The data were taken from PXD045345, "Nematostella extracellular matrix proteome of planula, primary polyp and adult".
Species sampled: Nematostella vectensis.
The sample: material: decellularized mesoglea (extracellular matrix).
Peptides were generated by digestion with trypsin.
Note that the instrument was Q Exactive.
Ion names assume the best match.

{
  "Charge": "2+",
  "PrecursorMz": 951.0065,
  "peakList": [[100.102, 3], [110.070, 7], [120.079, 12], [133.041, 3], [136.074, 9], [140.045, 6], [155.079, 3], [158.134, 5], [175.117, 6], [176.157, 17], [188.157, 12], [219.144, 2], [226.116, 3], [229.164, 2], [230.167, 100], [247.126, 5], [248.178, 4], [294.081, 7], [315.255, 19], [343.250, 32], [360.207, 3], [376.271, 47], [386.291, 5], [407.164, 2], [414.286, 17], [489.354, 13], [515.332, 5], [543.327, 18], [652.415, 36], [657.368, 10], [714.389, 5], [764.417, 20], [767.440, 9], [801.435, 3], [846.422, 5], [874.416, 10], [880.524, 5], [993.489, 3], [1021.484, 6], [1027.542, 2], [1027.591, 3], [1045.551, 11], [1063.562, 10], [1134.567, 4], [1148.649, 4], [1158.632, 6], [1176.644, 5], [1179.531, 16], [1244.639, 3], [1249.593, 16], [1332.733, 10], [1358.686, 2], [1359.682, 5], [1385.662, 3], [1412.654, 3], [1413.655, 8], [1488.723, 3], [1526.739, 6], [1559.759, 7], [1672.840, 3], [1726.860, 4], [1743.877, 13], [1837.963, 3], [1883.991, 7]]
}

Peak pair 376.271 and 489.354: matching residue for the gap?
A difference of 113.083 is observed; it matches leucine or isoleucine (L/I), residue mass 113.084.

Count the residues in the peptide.
Length: 12 residues.

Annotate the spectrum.
imm F 120.079; imm C(cam) 133.041; imm Y 136.074; cleaved tag 230.167; a1 315.255; b1 343.250; y1 376.271; a2 386.291; b2 414.286; y2 489.354; a3 515.332; b3 543.327; y3 652.415; b4 657.368; b5 714.389; y4 767.440; a6 846.422; b6 874.416; y5 880.524; a7 993.489; b7 1021.484; y6 1027.591; b8 1134.567; y8 1244.639; b9 1249.593; y9 1358.686; b10 1412.654

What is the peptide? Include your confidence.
{"(tmt)-LAENGC(cam)FLDYIK(tmt)": "99%"}

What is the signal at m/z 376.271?
m/z 376.271 is labelled y1, which refers to the last residue (K), charge 1+.

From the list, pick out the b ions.
b1, b2, b3, b4, b5, b6, b7, b8, b9 and b10.

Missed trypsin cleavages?
None present.

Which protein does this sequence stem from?
receptor protein-tyrosine kinase (NEMVEDRAFT_v1g109586, A7S936), residues 94 to 105; the same sequence is also encoded elsewhere (other genes: 1).